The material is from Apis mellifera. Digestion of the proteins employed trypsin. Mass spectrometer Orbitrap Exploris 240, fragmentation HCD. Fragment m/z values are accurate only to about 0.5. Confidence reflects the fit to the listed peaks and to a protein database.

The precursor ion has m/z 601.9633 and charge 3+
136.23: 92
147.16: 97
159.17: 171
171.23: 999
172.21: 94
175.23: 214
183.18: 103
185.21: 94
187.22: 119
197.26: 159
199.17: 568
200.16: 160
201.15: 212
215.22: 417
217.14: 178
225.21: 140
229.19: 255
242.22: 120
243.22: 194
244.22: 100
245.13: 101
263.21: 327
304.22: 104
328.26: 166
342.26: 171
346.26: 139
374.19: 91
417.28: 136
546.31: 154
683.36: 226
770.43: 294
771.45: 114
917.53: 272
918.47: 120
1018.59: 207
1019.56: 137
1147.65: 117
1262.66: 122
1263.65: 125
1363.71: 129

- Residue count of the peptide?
  A total of 15 residues.

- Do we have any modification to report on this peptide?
  No, there is none to report.

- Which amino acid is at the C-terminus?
  That is arginine (R).

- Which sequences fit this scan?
  VVELTDETFSHELER
Confidence: high, 99%

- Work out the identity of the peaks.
  171.23 [a2], 199.17 [b2], 770.43 [y6], 917.53 [y7], 683.36 [y5], 175.23 [y1], 1018.59 [y8], 342.26 [y5²⁺], 328.26 [b3], 546.31 [y4], 1019.56 [y8+i], 417.28 [y3], 1363.71 [y11], 1262.66 [y10], 918.47 [y7+i], 1147.65 [y9], 771.45 [y6+i], 304.22 [y2]

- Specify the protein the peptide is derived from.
  Protein disulfide-isomerase (LOC409911, A0A7M7TFL1), residues 23 to 37.

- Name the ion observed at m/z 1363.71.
  Ion: y11. m/z: 1363.71. Corresponds to the last 11 residues (TDETFSHELER), charge 1+.

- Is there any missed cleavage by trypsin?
  It has none.